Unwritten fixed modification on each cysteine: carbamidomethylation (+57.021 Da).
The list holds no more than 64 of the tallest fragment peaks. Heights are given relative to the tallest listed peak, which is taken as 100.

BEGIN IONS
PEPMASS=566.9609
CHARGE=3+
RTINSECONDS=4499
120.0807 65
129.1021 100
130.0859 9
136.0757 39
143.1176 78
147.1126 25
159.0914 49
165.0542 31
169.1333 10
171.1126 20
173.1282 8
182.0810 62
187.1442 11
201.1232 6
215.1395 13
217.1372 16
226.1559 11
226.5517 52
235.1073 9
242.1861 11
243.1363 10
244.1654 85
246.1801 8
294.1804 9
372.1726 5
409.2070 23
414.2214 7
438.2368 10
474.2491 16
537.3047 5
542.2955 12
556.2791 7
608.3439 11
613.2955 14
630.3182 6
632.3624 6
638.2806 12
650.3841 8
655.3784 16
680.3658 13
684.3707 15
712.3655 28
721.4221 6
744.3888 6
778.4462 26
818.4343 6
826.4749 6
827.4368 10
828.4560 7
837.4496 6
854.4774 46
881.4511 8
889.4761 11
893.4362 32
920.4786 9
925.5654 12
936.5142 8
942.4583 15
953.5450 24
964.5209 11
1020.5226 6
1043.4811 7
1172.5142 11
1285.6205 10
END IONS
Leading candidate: GIIEEYLHSQGIDPK
How sure: very likely
Precursor mass error: -0.9 ppm
Share of listed intensity explained: 31%
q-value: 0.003
Source protein: Type I restriction enzyme endonuclease subunit (Ferpe_0555, H9UAZ7)
Location: 841-855
Organism: Fervidobacterium pennivorans
Stretches of unproven order: G1-I2, I3-L7, S9-D13
Ion assignments:
mz,ion
129.1021,y1-H2O
130.0859,y1-NH3
136.0757,imm. Y
143.1176,a2
147.1126,y1
171.1126,b2
226.1559,y2-H2O
244.1654,y2
744.3888,y7
818.4343,b7
881.4511,y8
Apparently also in the isolation window: GEKVQLVDFGTFEVK, charge 3, m/z 565.97; its peaks: y2 246.1801, b5 542.2955, b6 655.3784, y6 680.3658, y8 942.4583

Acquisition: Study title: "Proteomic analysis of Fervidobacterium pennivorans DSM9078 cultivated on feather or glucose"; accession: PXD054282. In terms of species, the sample is from Fervidobacterium pennivorans DSM 9078. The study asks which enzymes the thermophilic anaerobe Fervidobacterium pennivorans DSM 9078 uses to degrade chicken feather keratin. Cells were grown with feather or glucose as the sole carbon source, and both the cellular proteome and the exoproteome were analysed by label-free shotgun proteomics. Cleaved with trypsin. These spectra were measured on Orbitrap Exploris 480.